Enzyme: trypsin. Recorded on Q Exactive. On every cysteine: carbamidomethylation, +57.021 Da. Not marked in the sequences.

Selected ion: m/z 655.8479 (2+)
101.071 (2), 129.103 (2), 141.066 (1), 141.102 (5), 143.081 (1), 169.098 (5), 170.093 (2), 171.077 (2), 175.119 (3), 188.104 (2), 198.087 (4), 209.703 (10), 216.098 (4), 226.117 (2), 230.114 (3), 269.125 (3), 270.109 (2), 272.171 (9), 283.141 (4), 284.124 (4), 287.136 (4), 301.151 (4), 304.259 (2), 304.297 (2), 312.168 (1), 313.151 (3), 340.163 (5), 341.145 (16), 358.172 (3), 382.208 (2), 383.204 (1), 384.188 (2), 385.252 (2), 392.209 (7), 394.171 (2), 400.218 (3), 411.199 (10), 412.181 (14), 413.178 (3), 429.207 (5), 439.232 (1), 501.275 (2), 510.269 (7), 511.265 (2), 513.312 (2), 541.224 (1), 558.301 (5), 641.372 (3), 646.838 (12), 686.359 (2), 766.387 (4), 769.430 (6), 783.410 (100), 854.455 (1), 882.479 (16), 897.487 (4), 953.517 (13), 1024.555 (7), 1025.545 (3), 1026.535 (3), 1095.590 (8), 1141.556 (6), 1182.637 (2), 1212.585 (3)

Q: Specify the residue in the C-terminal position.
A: Arginine, R.

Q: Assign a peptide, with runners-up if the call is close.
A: QSAAAVPQGPQTR
Conf.: confident, 99%

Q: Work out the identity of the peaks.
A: y1 175.119; y4 501.275; y5 558.301; y6 686.359; y7 783.410; y7++ 392.209; y8 882.479; y9 953.517; y10 1024.555; y11 1095.590; b2 216.098; b3 287.136; b4 358.172; b5 429.207; y7-NH3 766.387; y7-H2O++ 383.204; b2-H2O 198.087; b3-H2O 269.125; b3-NH3 270.109; b4-H2O 340.163; b4-NH3 341.145; b5-H2O 411.199; b5-NH3 412.181; b6-H2O 510.269; a1 101.071; a2 188.104; prec-H2O++ 646.838; AA internal 143.081; PQ internal 226.117; QT internal 230.114; PQG internal 283.141; SAAA internal 301.151; VPQG internal 382.208; GPQT internal 384.188
Likely also present: PADEQQQQLPR (2+), giving b2 169.098; y2 272.171; b3 284.124; y4 513.312; b5 541.224; y5 641.372; y6 769.430; y7 897.487; y8 1026.535; y9 1141.556